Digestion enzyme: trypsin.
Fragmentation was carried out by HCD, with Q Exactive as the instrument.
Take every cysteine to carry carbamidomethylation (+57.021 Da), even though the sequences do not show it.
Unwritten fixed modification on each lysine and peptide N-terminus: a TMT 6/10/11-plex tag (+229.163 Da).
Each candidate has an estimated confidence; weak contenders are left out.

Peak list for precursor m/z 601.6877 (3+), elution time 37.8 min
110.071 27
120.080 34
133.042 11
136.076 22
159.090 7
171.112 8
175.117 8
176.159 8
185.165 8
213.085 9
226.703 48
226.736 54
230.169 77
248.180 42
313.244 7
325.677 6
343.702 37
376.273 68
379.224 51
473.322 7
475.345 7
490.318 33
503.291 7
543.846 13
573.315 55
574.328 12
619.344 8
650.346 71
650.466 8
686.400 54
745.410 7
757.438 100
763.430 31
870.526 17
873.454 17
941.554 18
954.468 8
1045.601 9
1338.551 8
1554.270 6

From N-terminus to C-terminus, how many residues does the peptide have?
Number of residues: 14.

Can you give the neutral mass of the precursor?
1802.041 Da. Working: subtract the proton mass 1.00728 from the m/z, then multiply by 3.

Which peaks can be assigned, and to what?
m/z 376.273: y1 +K
m/z 490.318: y2 +N
m/z 650.346: y3 +C
m/z 325.677: y3²⁺
m/z 763.430: y4 +L
m/z 573.315: b5
m/z 686.400: b6 +L
m/z 757.438: b7 +A
m/z 870.526: b8 +L
m/z 941.554: b9 +A
m/z 745.410: y4-H2O
m/z 171.112: internal AV
m/z 133.042: immonium C(cam)
m/z 230.169: intact tag
m/z 574.328: b5 M+1

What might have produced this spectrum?
1) SAGGALALAVLCNK - 99%